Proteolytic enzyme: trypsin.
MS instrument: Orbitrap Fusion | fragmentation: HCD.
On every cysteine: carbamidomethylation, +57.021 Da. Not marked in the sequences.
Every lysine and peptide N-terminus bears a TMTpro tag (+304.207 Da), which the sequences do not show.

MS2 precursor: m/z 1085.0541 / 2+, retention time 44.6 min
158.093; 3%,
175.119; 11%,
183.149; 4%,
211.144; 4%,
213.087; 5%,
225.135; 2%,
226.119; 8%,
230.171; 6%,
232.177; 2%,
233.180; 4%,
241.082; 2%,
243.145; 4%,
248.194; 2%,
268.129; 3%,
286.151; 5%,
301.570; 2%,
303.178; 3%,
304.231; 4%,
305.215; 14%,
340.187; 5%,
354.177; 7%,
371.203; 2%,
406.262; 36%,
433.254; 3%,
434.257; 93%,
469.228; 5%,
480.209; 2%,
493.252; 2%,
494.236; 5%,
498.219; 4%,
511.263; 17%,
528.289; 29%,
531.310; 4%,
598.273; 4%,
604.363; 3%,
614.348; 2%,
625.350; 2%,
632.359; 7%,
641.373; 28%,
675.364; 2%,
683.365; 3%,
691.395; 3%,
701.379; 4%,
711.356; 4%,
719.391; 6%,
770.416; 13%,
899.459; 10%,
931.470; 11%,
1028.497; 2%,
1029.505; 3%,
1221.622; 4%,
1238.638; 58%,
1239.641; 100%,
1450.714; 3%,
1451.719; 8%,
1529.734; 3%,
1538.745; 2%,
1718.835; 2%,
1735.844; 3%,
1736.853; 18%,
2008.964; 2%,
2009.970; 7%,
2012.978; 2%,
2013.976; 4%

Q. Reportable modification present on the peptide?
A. Nope.

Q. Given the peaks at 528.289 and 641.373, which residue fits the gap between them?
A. The residue mass of leucine or isoleucine (L/I) is 113.084, which matches the gap of 113.084.

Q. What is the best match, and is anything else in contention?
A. EPTSPDPLEEELPQQR (99%)

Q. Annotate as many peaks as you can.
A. 158.093 [y1-NH3], 175.119 [y1], 183.149 [int(PL-CO)], 211.144 [int(PL)], 213.087 [int(PD)], 226.119 [int(PQ)], 286.151 [y2-NH3], 303.178 [y2], 305.215 [cleaved tag], 340.187 [int(PLE)], 354.177 [int(PQQ)], 406.262 [a1], 434.257 [b1], 469.228 [int(PLEE)], 498.219 [int(PTSPD)], 511.263 [y4-NH3], 528.289 [y4], 531.310 [b2], 598.273 [int(PLEEE)], 604.363 [a3], 614.348 [b3-H2O], 632.359 [b3], 641.373 [y5], 691.395 [a4], 701.379 [b4-H2O], 711.356 [int(PLEEEL)], 719.391 [b4], 770.416 [y6], 899.459 [y7], 931.470 [b6], 1028.497 [y8], 1221.622 [y10-NH3], 1238.638 [y10], 1450.714 [y12], 1718.835 [y15-NH3], 1735.844 [y15]

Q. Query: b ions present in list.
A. b1, b2, b3, b4 and b6.

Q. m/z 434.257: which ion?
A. Ion: b1. m/z: 434.257. Corresponds to the first residue (E), charge 1+.

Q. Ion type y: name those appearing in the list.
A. y1, y2, y4, y5, y6, y7, y8, y10, y12 and y15.